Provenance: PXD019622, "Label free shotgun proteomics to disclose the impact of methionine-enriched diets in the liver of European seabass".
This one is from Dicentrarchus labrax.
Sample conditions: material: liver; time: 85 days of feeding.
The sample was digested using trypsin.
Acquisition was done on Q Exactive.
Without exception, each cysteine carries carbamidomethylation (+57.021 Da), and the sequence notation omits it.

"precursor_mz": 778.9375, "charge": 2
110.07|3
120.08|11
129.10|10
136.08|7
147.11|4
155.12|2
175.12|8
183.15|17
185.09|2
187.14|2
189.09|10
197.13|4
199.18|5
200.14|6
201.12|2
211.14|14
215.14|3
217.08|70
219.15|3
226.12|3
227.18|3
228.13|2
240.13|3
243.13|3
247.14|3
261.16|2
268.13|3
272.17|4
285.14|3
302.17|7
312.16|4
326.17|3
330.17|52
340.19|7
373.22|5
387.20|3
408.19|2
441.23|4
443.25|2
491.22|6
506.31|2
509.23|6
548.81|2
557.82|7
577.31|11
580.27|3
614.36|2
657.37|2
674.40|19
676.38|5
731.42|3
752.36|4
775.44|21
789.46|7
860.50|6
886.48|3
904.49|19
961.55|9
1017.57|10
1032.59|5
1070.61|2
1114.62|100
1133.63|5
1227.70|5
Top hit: SEILPLETPAFAIR
ID confidence: 0.99
Cleavages seen: 9 of 13; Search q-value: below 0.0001; Protein match: GMP synthase [glutamine-hydrolyzing] (gmps, A0A8C4DA96); Protein's organism: Dicentrarchus labrax
Ion assignments: 120.08: F immonium; 175.12: y1; 183.15: LP-28 internal; 189.09: a2; 199.18: IL-28 internal; 211.14: LP internal; 215.14: EI-28 internal; 217.08: b2; 227.18: IL internal; 243.13: EI internal; 302.17: a3; 312.16: b3-18; 330.17: b3; 340.19: PLE internal; 387.20: PAFA internal; 441.23: PLET internal; 443.25: b4; 506.31: y4; 548.81: y10-18(2+); 557.82: y10(2+); 614.36: y11(2+); 657.37: y6-17; 674.40: y6; 775.44: y7; 886.48: y8-18; 904.49: y8; 1017.57: y9; 1114.62: y10; 1227.70: y11